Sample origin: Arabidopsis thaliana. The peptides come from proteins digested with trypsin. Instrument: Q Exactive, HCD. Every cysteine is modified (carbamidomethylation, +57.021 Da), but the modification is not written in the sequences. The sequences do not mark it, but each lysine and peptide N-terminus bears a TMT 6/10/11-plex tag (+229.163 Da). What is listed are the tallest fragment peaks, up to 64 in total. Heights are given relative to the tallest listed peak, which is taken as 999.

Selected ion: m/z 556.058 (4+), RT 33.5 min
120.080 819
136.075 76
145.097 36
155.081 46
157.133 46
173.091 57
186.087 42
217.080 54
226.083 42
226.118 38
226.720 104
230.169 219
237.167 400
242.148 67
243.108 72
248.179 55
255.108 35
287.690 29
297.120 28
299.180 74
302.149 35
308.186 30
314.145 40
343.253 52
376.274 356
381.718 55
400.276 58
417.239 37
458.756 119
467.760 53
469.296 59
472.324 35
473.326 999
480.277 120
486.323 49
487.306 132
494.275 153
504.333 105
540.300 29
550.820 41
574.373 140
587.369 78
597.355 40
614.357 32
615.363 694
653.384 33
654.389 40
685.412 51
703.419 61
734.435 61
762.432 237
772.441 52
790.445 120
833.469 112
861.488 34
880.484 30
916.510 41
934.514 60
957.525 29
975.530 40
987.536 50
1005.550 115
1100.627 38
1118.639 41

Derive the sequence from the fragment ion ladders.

The precursor appears at m/z 556.058 with charge 4+; its neutral mass is 2220.203 Da.

y ladder, read from the C-terminal end, beginning with water plus a proton (19.018):
y1 376.274: +357.256 = K(+229.16)
y2 473.326: +97.052 = P
y3 574.373: +101.047 = T
y4 703.419: +129.046 = E
y5 790.445: +87.026 = S
y6 861.488: +71.043 = A
y7 975.530: +114.042 = N
Remaining mass between the last y ion and MH+: 1245.68 = an unassigned stretch

We read the b series from the N-terminus, starting from a proton (1.007):
b1 343.253: +342.246 = L/I with the terminal +229.16
b2 400.276: +57.023 = G
b3 487.306: +87.030 = S
b4 615.363: +128.057 = Q
b5 762.432: +147.069 = F
b6 833.469: +71.037 = A
b7 934.514: +101.045 = T
b8 1005.550: +71.036 = A
b9 1118.639: +113.089 = L/I

Between the cleavages of b 1118.639 and y 975.530, by the precursor mass: 128.05 = Q

So the match is LGSQFATAIQNASETPK, and its mass works out to 2220.216 Da. The masses do not tell L from I, so that choice is not read from the ladders.

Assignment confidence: 99%
Fragment annotation:
120.080 → immonium F
145.097 → internal AT-CO
155.081 → internal AT-H2O
173.091 → internal AT
186.087 → internal NA
217.080 → internal SE
230.169 → cleaved tag
237.167 → y2(2+)
242.148 → internal IQ
243.108 → internal QN
287.690 → y3(2+)
314.145 → internal QNA
343.253 → b1
376.274 → y1
400.276 → b2
469.296 → b3-H2O
473.326 → y2
487.306 → b3
574.373 → y3
587.369 → a4
597.355 → b4-H2O
615.363 → b4
685.412 → y4-H2O
703.419 → y4
734.435 → a5
762.432 → b5
772.441 → y5-H2O
790.445 → y5
833.469 → b6
861.488 → y6
916.510 → b7-H2O
934.514 → b7
957.525 → y7-H2O
975.530 → y7
987.536 → b8-H2O
1005.550 → b8
1100.627 → b9-H2O
1118.639 → b9